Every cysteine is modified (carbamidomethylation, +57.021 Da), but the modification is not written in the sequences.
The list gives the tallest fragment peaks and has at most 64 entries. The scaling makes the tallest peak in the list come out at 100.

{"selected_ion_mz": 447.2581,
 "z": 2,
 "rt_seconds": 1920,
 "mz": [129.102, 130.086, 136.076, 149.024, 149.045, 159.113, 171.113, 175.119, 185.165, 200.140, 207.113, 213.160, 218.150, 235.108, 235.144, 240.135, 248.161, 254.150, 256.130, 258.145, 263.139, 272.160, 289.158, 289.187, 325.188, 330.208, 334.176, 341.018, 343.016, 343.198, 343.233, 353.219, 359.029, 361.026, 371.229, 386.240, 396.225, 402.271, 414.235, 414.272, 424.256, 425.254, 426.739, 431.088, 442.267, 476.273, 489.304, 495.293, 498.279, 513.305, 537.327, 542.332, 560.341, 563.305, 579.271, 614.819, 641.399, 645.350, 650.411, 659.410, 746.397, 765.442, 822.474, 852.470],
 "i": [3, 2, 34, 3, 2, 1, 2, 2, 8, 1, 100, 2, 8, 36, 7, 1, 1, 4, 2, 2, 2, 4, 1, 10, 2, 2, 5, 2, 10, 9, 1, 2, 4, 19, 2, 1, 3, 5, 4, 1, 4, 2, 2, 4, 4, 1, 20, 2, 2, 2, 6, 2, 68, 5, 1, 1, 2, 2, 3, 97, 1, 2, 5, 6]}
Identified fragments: y2 +AK (218.150), y3 +A (289.187), y4 +L (402.271), y5 +S (489.304), y6 +A (560.341), y7 +V (659.410), y7^2 (330.208), y8 +Y (822.474), b2 +AY (235.108), b3 +V (334.176), y1-H2O (129.102), y1-NH3 (130.086), y2-H2O (200.140), y3-NH3 (272.160), y6-H2O (542.332), y7-H2O (641.399), a2 (207.113), int. VA (171.113), int. YV-CO (235.144), int. VAS-H2O (240.135), int. VAS (258.145), int. YV (263.139), int. ASLA (343.198), int. VASL (371.229), Imm-Y (136.076)
Sequence: AYVASLAAK
Confidence: confident
Other contenders: none found
Mods: none
Chemical formula: C41H68N10O12
Calculated mass: 892.5018 Da
Precursor mass error: -0.2 ppm
Explained intensity: 77%
Backbone bonds with an ion: 7 of 8
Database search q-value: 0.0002

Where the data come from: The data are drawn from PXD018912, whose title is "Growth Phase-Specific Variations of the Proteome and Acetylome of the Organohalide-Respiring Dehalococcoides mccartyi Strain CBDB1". The sample was sourced from Dehalococcoides mccartyi CBDB1. Proteins were subjected to digestion with trypsin.